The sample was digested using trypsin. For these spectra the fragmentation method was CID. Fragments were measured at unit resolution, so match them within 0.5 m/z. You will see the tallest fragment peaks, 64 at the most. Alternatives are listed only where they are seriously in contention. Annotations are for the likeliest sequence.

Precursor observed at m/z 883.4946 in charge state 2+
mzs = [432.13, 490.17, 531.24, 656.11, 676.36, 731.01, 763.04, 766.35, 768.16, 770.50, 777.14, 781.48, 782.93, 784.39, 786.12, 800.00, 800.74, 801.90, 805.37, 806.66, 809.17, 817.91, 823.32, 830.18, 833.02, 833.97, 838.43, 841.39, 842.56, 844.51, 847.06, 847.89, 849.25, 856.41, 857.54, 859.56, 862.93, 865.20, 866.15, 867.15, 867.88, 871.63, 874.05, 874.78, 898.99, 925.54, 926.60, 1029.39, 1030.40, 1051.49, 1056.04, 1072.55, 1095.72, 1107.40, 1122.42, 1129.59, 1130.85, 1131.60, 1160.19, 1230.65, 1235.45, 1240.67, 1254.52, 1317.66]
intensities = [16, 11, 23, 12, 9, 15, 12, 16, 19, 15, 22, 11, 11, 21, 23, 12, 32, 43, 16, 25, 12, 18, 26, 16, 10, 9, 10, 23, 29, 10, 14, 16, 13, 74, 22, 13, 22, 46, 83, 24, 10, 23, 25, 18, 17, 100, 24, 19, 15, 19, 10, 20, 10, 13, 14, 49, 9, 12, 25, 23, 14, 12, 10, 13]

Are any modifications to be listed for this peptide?
Negative.

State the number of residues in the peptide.
It has 17 residues.

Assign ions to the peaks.
432.13 is y4, 531.24 is y5, 925.54 is y9, 1072.55 is y10, 1129.59 is y11, 1230.65 is y12, 1317.66 is y13, 841.39 is b8, 1051.49 is b10, 1122.42 is b11, 676.36 is b7-H2O, 823.32 is b8-H2O, 926.60 is y9+i

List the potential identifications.
LATYSTGFPLAIVSLGR
Est. probability: 0.99
Runners-up: none in contention

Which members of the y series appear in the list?
y4, y5, y9, y10, y11, y12 and y13.

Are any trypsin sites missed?
No, none.

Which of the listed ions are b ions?
b8, b10 and b11.